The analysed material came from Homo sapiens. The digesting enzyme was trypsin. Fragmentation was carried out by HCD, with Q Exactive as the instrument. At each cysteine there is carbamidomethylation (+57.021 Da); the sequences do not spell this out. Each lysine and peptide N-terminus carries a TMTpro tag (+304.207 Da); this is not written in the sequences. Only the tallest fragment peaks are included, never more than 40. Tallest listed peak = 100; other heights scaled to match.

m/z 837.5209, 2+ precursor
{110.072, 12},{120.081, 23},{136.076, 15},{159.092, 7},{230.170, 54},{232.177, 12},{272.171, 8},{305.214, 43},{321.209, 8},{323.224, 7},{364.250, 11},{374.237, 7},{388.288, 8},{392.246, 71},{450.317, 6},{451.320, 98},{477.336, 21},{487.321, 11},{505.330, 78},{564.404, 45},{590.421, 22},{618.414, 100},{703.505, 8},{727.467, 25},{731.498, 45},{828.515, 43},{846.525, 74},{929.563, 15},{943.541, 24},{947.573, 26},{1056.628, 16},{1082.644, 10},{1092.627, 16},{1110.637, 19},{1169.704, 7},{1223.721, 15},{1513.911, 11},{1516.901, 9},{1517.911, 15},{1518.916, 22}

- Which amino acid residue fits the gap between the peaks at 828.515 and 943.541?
  The observed gap, 115.026, agrees with the residue mass of aspartate (D), 115.027.

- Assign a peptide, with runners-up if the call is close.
  SLLIDTYIK
Est. probability: 99%
Lower-ranked matches: none

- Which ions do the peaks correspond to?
  451.32 -> y1; 564.40 -> y2; 727.47 -> y3; 828.52 -> y4; 943.54 -> y5; 1056.63 -> y6; 1169.70 -> y7; 392.25 -> b1; 505.33 -> b2; 618.41 -> b3; 731.50 -> b4; 846.53 -> b5; 947.57 -> b6; 1110.64 -> b7; 1223.72 -> b8; 487.32 -> b2-H2O; 929.56 -> b6-H2O; 1092.63 -> b7-H2O; 364.25 -> a1; 477.34 -> a2; 590.42 -> a3; 703.51 -> a4; 1082.64 -> a7; 136.08 -> imm Y; 305.21 -> cleaved tag